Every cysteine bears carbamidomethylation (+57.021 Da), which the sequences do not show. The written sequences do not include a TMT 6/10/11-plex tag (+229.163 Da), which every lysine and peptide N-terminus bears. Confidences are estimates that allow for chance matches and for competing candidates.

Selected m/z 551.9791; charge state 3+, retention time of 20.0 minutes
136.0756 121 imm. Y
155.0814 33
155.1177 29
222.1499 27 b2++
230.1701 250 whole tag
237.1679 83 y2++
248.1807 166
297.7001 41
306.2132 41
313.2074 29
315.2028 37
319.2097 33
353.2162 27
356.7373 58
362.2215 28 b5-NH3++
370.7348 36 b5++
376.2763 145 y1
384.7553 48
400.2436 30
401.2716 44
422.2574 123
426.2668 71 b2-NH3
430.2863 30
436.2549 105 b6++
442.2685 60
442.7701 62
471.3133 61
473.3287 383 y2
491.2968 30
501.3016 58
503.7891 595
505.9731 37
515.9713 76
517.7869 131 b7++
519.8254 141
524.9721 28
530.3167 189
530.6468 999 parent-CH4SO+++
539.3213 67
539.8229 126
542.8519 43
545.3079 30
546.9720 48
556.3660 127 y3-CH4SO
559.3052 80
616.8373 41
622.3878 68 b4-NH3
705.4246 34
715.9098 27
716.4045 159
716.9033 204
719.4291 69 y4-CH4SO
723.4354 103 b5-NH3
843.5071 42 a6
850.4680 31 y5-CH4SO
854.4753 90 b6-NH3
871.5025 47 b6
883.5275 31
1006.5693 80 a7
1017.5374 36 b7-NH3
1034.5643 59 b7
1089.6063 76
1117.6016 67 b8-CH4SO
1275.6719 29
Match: GRPVTMYM(+15.99)PK
Est. probability: 0.99
Runners-up: nothing close
Elemental formula: C68[13C]8H126N16[15N]2O18S2
Share of listed intensity explained: 51%
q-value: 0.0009
Protein match: Echinoderm microtubule-associated protein-like 1 (Eml1, Q4V8C3)
Organism: Rattus norvegicus

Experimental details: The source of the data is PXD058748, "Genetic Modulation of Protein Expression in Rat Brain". The biological source of the sample is Rattus norvegicus. enzyme=trypsin. Precursors were fragmented using HCD; instrument: Orbitrap Fusion.